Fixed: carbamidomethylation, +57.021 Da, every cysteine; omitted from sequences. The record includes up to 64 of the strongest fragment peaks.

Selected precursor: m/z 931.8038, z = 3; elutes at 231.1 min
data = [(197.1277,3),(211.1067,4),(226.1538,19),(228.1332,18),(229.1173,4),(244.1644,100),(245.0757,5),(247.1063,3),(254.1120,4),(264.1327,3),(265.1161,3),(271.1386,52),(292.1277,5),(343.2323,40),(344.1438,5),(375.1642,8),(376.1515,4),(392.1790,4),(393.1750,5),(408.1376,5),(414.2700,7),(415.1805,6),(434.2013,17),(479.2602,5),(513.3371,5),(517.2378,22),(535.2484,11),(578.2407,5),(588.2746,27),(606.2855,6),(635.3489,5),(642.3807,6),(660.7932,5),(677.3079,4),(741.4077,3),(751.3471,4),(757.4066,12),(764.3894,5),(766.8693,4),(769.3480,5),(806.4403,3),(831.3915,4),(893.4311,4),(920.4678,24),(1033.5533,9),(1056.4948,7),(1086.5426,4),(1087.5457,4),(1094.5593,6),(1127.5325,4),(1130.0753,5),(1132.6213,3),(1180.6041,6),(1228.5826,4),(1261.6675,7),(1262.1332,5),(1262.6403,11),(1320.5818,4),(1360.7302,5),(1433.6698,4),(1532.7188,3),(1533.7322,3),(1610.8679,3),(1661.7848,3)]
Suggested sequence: [Carbamyl]-VQYTAYEEGVHLVEVLYDEVAVPK
Confidence: high
Precursor mass error: -0.5 ppm; Protein match: Filamin-C (FLNC, Q14315); Protein's organism: Homo sapiens
Peak annotations: 197.1277 is int(VP), 211.1067 is int(VE-H2O), 226.1538 is y2-H2O, 229.1173 is int(VE), 244.1644 is y2, 245.0757 is int(DE), 247.1063 is int(YT-H2O), 254.1120 is b2-NH3, 264.1327 is int(QY-CO), 265.1161 is int(YT), 271.1386 is b2, 292.1277 is int(QY), 343.2323 is y3, 344.1438 is int(DEV), 375.1642 is int(QYT-H2O), 392.1790 is int(LYD), 393.1750 is int(QYT), 408.1376 is int(YDE), 414.2700 is y4, 415.1805 is int(EEGV), 434.2013 is b3, 479.2602 is int(HLVE), 513.3371 is y5, 517.2378 is b4-H2O, 535.2484 is b4, 588.2746 is b5-H2O, 606.2855 is b5, 642.3807 is y6, 660.7932 is b11²⁺, 757.4066 is y7, 766.8693 is b13²⁺, 769.3480 is b6, 831.3915 is b14²⁺, 920.4678 is y8, 1033.5533 is y9, 1094.5593 is y19²⁺, 1130.0753 is y20²⁺, 1132.6213 is y10, 1180.6041 is y21²⁺, 1261.6675 is y11, 1262.1332 is y22²⁺, 1262.6403 is y22²⁺ M+1, 1320.5818 is b11, 1360.7302 is y12, 1433.6698 is b12, 1532.7188 is b13, 1533.7322 is b13 M+1, 1610.8679 is y14, 1661.7848 is b14

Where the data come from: The biological source of the sample is Homo sapiens. Conditions of this sample: material: glioblastoma cell line cells. For these spectra the fragmentation method was HCD.